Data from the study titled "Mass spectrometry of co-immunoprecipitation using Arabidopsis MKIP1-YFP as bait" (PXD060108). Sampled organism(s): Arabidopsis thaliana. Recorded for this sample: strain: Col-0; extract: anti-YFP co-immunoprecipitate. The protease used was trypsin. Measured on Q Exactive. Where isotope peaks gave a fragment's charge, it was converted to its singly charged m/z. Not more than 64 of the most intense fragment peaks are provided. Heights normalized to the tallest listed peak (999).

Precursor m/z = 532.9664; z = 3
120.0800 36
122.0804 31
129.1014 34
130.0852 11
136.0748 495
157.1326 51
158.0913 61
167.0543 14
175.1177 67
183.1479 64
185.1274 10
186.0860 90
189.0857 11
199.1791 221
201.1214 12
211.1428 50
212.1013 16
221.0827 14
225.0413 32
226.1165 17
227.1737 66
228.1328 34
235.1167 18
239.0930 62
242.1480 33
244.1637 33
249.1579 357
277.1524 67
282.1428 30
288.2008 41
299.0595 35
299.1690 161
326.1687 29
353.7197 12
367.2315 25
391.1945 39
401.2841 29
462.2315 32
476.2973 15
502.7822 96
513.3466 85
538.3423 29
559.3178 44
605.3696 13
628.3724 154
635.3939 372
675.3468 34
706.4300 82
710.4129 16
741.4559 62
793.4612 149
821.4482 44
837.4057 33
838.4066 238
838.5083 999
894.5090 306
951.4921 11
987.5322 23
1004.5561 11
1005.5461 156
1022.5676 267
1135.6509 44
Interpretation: YLNAIQTSAPHLLR
ID confidence: 0.99
Mods: none
Theoretical neutral mass: 1595.8784 Da
Bond coverage: 12 of 13
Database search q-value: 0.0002
Organism: Arabidopsis thaliana
Order not fixed by the main ion series: Y1-L2
Ion assignments: 136.0748 is immonium Y | 157.1326 is AI-28 internal | 158.0913 is y1-17 | 175.1177 is y1 | 185.1274 is AI internal | 186.0860 is NA internal | 189.0857 is TS internal | 199.1791 is LL-28 internal | 227.1737 is LL internal | 228.1328 is LN internal | 235.1167 is PH internal | 242.1480 is IQ internal | 249.1579 is a2 | 277.1524 is b2 | 288.2008 is y2 | 299.1690 is LNA internal | 353.7197 is y6^2 | 391.1945 is b3 | 401.2841 is y3 | 462.2315 is b4 | 502.7822 is y9-18^2 | 538.3423 is y4 | 559.3178 is y10-18^2 | 635.3939 is y5 | 706.4300 is y6 | 793.4612 is y7 | 894.5090 is y8 | 1004.5561 is y9-18 | 1005.5461 is y9-17 | 1022.5676 is y9 | 1135.6509 is y10